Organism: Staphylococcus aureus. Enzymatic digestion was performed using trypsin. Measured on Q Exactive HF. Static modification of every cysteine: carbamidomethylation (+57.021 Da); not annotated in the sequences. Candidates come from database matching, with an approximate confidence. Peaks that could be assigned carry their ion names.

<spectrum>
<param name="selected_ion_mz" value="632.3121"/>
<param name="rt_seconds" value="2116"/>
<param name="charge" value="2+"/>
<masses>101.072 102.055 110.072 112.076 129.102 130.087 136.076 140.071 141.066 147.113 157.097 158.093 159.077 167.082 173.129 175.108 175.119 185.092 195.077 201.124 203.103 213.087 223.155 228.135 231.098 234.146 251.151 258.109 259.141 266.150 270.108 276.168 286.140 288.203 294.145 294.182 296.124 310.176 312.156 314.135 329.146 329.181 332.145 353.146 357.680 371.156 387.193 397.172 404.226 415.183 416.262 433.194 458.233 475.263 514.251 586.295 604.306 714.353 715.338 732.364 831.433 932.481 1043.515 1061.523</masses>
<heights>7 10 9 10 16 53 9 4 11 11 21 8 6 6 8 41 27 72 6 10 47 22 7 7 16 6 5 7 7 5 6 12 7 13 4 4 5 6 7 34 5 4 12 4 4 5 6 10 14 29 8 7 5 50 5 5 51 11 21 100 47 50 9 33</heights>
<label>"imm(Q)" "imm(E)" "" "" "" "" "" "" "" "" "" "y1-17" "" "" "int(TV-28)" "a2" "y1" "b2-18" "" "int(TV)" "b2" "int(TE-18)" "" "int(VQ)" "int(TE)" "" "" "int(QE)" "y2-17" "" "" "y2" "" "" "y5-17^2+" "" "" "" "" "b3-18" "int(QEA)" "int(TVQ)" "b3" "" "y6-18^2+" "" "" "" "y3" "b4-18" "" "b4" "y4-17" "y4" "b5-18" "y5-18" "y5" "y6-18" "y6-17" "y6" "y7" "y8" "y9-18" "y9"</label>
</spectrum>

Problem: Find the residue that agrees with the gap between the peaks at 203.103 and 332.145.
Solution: Gap: 129.042 | Match: glutamate (E) | Residue mass: 129.043

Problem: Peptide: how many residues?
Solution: Residue count: 11.

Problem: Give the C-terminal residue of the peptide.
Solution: Arginine [R].

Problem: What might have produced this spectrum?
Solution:
1. TTETVQEAQTR	99%